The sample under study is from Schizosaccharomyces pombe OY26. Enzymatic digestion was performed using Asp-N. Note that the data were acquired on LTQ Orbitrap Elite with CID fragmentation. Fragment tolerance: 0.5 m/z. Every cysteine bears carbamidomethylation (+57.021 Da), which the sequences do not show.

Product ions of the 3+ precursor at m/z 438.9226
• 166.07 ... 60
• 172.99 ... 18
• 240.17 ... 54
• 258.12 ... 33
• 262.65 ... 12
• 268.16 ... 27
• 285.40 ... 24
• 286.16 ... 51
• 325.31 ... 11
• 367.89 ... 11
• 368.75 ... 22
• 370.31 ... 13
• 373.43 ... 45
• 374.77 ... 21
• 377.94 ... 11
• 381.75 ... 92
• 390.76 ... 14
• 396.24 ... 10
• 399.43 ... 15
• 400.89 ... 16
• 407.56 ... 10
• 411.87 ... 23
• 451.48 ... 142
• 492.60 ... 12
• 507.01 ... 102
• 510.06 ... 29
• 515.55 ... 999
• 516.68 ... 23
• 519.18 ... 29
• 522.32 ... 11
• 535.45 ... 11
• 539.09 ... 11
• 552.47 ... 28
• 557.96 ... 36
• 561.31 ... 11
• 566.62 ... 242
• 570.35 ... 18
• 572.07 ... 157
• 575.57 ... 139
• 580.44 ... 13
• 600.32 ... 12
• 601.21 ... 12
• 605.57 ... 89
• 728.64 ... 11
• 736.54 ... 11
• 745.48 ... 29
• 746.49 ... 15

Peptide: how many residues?
Residue count: 11.

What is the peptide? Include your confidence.
DGIQRPLKQIF
Probability correct: 99%

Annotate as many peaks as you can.
166.07 y(1)
745.48 y(6)
373.43 y(6)++
451.48 y(7)++
515.55 y(8)++
572.07 y(9)++
286.16 b(3)
575.57 b(10)++
507.01 y(8)-NH3++
566.62 b(10)-H2O++
258.12 a(3)
381.75 y(9)+++ or b(7)-H2O++
746.49 y(6) 13C